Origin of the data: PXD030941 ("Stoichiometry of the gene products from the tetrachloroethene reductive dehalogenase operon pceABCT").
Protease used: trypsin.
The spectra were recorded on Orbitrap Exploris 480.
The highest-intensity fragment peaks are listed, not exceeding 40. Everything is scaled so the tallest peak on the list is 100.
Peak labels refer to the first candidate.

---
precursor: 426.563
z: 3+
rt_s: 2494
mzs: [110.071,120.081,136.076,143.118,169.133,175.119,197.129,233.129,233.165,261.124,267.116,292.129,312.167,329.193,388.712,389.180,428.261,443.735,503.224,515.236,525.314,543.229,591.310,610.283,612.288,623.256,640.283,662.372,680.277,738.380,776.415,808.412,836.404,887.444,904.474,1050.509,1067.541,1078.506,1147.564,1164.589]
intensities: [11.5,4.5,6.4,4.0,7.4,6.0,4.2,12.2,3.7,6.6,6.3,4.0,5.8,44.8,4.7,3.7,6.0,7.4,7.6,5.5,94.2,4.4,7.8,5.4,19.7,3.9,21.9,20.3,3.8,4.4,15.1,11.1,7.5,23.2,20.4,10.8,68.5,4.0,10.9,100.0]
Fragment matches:
- y1 +R, 175.119
- y3 +PG, 329.193
- y4 +V, 428.261
- y5 +P, 525.314
- y6 +H, 662.372
- y7 +N, 776.415
- y7(2+), 388.712
- y8 +Q, 904.474
- y9 +Y, 1067.541
- y10 +P, 1164.589
- y3-17, 312.167
- y8-17, 887.444
- y9-17, 1050.509
- y10-17, 1147.564
- internal PV-28, 169.133
- internal PV, 197.129
- internal PY-28, 233.129
- internal PY, 261.124
- internal YQ, 292.129
- internal PYQ, 389.180
- internal PYQN, 503.224
- internal YQNH, 543.229
- internal PYQNH, 640.283
- imm H, 110.071
- imm Y, 136.076
Proposed peptide: IPYQNHPVPGR, 0.99
Calculated mass: 1276.6677 Da; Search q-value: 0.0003; Neutral mass: 1276.667 Da; Order not shown by the fragments: P9-G10